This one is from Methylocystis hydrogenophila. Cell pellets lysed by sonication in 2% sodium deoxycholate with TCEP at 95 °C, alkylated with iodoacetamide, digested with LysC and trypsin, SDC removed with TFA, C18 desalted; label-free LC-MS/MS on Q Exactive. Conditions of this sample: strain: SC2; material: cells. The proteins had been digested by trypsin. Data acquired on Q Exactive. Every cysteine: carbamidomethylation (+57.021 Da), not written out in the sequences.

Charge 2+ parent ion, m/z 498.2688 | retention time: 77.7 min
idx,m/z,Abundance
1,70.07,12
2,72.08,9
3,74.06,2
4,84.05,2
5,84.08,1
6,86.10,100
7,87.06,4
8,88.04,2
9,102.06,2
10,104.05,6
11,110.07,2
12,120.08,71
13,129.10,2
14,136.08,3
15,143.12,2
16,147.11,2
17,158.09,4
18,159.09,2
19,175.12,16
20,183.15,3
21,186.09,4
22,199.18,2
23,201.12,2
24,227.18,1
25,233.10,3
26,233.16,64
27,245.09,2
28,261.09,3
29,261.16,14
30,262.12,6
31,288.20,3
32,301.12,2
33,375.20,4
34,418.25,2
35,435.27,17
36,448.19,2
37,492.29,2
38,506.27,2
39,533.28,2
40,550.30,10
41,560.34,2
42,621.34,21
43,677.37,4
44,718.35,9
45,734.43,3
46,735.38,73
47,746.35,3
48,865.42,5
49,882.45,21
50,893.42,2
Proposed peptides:
- LFNADFLR | 0.99
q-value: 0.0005
Measured neutral mass: 994.523 Da
Order not fixed by the main ion series: none
Annotated peaks:
* 86.10 = imm. L/I
* 87.06 = imm. N
* 88.04 = imm. D
* 120.08 = imm. F
* 158.09 = y1-NH3
* 175.12 = y1
* 186.09 = internal NA
* 233.16 = a2
* 261.16 = b2
* 262.12 = internal FN
* 288.20 = y2
* 301.12 = internal NAD
* 375.20 = b3
* 418.25 = y3-NH3
* 435.27 = y3
* 533.28 = y4-NH3
* 550.30 = y4
* 621.34 = y5
* 718.35 = y6-NH3
* 735.38 = y6
* 865.42 = y7-NH3
* 882.45 = y7